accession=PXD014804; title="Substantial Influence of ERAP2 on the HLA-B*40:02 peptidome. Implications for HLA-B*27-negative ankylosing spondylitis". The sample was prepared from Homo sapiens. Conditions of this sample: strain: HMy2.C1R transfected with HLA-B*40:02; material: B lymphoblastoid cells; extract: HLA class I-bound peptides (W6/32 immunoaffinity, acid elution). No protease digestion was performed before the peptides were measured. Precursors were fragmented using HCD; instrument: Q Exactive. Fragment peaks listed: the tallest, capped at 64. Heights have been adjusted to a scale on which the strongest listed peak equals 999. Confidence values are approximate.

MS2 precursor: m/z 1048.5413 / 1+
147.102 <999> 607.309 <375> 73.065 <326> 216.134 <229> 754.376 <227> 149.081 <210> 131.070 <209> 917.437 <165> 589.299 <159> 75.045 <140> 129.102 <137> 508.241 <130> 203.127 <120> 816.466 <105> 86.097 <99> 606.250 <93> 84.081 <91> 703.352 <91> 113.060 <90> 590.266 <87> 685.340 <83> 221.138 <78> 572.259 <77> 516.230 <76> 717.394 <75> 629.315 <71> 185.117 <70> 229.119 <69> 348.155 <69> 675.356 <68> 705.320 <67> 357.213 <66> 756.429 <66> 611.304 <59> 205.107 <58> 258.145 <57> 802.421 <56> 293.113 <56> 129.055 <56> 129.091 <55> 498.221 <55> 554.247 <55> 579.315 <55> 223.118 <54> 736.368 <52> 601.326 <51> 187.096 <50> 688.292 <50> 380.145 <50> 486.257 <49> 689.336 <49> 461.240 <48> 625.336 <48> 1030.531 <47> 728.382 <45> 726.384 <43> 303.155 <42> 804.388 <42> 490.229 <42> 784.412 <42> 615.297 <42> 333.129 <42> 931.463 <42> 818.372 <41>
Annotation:
756.429	y6
293.113	b2 +YE
380.145	b3 +S
508.241	b4 +K
607.309	b5 +V
754.376	b6 +F
917.437	b7 +Y
490.229	b4-H2O
589.299	b5-H2O
736.368	b6-H2O
579.315	a5
726.384	a6
1030.531	precursor-H2O
84.081	K-NH3 immonium
86.097	L/I immonium
Possible peptides:
1. YESKVFYL	0.90
Mods: none | Theoretical neutral mass: 1047.5277 Da | Share of listed intensity explained: 25% | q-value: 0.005